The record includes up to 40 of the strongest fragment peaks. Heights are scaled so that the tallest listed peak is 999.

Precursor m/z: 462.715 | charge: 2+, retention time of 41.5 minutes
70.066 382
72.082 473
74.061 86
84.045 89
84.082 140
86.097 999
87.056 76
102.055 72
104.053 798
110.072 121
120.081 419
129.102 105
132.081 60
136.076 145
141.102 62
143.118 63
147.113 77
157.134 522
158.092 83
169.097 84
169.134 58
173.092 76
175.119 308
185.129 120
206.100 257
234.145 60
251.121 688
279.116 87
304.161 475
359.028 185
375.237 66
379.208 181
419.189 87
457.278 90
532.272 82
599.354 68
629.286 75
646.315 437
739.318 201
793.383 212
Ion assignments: Imm-E-H2O 84.045 | Imm-L/I 86.097 | Imm-N 87.056 | Imm-E 102.055 | Imm-M 104.053 | Imm-F 120.081 | y1-NH3 158.092 | y1 175.119 | a2 251.121 | b2 279.116 | y2 304.161 | y3 419.189 | y4 532.272 | y5-NH3 629.286 | y5 646.315 | y6 793.383
Peptide matches:
1. MFNLDER, 0.99
Formula: C39H61N11O13S
Bond coverage: 6 of 6
Organism: Myxococcus xanthus
Measured neutral mass: 923.415 Da
Order not fixed by the main ion series: none

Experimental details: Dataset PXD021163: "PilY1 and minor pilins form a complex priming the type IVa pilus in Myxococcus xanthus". Material from Myxococcus xanthus DK 1622 was analysed. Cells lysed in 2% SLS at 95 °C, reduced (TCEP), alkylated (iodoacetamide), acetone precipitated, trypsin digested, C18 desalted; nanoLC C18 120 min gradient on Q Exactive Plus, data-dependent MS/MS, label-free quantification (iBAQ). Experimental condition: strain: DK1622 derivative. Digestion: trypsin.